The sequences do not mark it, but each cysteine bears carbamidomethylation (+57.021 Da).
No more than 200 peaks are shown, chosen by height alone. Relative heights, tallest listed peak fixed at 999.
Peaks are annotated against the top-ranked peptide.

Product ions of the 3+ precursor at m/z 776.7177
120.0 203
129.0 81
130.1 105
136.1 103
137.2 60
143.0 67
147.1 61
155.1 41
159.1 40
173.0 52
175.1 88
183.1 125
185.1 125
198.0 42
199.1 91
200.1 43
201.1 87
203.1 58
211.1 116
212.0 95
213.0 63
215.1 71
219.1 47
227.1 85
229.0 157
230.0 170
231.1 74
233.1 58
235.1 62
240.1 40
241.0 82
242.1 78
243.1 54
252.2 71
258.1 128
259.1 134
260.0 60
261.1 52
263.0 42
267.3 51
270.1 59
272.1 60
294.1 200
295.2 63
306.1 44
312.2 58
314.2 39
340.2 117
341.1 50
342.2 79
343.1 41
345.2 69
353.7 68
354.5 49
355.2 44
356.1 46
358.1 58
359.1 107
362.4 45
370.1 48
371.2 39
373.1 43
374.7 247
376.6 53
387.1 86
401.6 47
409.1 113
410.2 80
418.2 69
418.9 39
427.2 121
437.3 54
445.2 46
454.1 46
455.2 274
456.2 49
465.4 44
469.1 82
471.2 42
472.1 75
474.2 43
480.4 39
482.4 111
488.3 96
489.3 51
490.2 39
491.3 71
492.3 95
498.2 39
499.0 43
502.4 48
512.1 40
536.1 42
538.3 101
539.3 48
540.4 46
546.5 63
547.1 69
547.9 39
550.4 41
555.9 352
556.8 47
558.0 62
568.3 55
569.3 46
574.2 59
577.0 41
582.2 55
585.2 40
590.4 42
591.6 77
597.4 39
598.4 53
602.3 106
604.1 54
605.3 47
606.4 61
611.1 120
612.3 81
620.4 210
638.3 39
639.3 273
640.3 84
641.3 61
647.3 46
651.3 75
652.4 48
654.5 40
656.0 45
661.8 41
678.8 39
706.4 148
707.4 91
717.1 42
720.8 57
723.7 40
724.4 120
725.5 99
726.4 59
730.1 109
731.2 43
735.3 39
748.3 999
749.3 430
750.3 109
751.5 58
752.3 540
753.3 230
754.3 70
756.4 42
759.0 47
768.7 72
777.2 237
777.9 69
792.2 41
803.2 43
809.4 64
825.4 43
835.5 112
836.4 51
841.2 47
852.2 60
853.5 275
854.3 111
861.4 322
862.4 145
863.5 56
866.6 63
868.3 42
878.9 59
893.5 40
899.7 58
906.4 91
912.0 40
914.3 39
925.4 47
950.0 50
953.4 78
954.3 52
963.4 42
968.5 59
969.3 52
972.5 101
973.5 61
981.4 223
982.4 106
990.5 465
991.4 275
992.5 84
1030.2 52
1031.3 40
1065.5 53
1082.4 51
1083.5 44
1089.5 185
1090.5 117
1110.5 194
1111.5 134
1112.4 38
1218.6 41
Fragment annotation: 748.3 [y6] | 752.3 [b6] | 990.5 [y8] | 749.3 [y6 isotope] | 555.9 [b9++] | 861.4 [y7] | 991.4 [y8 isotope] | 853.5 [b7] | 639.3 [b5] | 374.7 [y6++] | 753.3 [b6 isotope] | 981.4 [b8] | 620.4 [b10++] | 120.0 [immonium F] | 294.1 [y2] | 1110.5 [b9] | 1089.5 [y9] | 862.4 [y7 isotope] | 1111.5 [b9 isotope] | 427.2 [b7++] | 724.4 [a6] | 1090.5 [y9 isotope] | 409.1 [y3] | 854.3 [b7 isotope] | 982.4 [b8 isotope] | 130.1 [y1-NH3] | 136.1 [immonium Y] | 538.3 [y4] | 492.3 [b4] | 640.3 [b5 isotope] | 651.3 [y5] | 147.1 [y1] | 272.1 [b2] | 539.3 [y4 isotope] | 1218.6 [y10]
Hits:
1. DRGYFITQEEVELPLEDFK [very high]
Theoretical neutral mass: 2327.1321 Da | Precursor mass error: -0.4 ppm | Organism: Saccharomyces cerevisiae | Order not fixed by the main ion series: D1-R2, G3-Y4

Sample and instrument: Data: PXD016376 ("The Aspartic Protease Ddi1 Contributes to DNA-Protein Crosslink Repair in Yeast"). Sample origin: Saccharomyces cerevisiae. The study asks whether the conserved aspartic protease Ddi1 helps repair DNA-protein crosslinks in budding yeast. Chromatin from yeast lacking WSS1 and DDI1, complemented with either wild-type DDI1 or the protease-dead ddi1-D220A and treated with hydroxyurea, was compared by SILAC proteomics. Protease used: trypsin. The fragmentation method was HCD, and the measurements were made on Orbitrap Fusion. Expect fragment mass errors of up to 0.5 m/z.